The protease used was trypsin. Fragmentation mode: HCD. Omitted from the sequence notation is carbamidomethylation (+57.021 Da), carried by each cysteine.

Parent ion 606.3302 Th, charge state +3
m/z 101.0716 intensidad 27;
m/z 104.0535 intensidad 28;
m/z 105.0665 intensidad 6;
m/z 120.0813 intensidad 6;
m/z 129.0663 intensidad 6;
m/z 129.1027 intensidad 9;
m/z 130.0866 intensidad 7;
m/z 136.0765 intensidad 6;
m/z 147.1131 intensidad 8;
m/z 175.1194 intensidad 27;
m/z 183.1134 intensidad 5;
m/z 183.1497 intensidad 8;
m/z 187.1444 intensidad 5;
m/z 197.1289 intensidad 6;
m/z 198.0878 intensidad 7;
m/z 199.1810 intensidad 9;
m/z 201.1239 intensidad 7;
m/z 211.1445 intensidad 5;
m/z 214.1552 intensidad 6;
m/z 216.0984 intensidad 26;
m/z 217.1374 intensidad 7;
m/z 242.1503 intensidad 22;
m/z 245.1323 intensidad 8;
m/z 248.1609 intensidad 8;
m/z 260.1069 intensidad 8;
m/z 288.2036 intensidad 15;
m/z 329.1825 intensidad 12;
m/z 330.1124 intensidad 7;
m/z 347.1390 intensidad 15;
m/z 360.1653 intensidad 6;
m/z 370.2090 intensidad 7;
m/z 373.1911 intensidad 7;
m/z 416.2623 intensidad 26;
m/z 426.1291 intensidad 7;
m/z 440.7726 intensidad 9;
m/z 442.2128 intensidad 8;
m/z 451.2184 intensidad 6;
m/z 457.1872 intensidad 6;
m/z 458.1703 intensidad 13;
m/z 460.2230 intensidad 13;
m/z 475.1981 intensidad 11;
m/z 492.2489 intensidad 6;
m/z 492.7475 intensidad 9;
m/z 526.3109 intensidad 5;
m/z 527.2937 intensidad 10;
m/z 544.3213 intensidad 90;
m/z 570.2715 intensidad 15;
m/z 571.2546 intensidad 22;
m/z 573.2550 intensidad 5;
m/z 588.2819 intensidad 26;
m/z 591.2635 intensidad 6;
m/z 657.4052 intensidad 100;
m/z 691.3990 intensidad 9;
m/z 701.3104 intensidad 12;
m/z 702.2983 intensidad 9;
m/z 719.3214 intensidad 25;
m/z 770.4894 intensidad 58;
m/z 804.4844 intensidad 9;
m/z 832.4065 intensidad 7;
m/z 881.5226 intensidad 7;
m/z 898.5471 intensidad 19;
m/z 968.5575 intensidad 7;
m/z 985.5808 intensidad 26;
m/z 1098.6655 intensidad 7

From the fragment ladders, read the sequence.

A precursor at m/z 606.3302 with charge 3+ means a neutral mass of 1815.969 Da.

Starting from water plus a proton (19.018), the y series reads from the C-terminus:
y1 175.1194: +156.1016 = R
y2 288.2036: +113.0842 = L/I
y3 416.2623: +128.0587 = Q
y4 544.3213: +128.0590 = Q
y5 657.4052: +113.0839 = L/I
y6 770.4894: +113.0842 = L/I
y7 898.5471: +128.0577 = Q
y8 985.5808: +87.0337 = S
y9 1098.6655: +113.0847 = L/I
How far from the last y ion to MH+? 718.31 = unidentified residues

b ladder, read from the N-terminal end, beginning with a proton (1.007):
b2 216.0984: +215.0911 = a gap that may be N + T, or Q + S (this step gives no order)
b3 347.1390: +131.0406 = M
b4 475.1981: +128.0591 = Q
b5 588.2819: +113.0838 = L/I
b6 719.3214: +131.0395 = M
b7 832.4065: +113.0851 = L/I

Sequence with mass gaps: [215.0911]MQLMLSQLLQQLR. L is written for L/I.

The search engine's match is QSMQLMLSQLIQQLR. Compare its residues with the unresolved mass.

- QS: calculated 215.091, observed 215.0911
Whole peptide: calculated 1815.970 Da, measured 1815.969.

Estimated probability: 99%
Assignments: 657.41 (y5); 544.32 (y4); 770.49 (y6); 104.05 (immonium M); 175.12 (y1); 101.07 (a1); 588.28 (b5); 985.58 (y8); 216.10 (b2); 416.26 (y3); 719.32 (b6); 242.15 (internal QL); 571.25 (b5-NH3); 898.55 (y7); 570.27 (b5-H2O); 288.20 (y2); 347.14 (b3); 458.17 (b4-NH3); 460.22 (internal SMQL); 701.31 (b6-H2O); 329.18 (internal LSQ); 475.20 (b4); 527.29 (y4-NH3); 702.30 (b6-NH3); 260.11 (internal MQ); 245.13 (internal LM); 881.52 (y7-NH3); 217.14 (internal LM-CO); 1098.67 (y9); 968.56 (y8-NH3); 832.41 (b7); 198.09 (b2-H2O); 330.11 (b3-NH3); 373.19 (internal MQL); 201.12 (internal LS); 370.21 (internal IQQ); 457.19 (b4-H2O); 214.16 (internal QL-CO); 526.31 (y4-H2O); 183.11 (internal LS-H2O)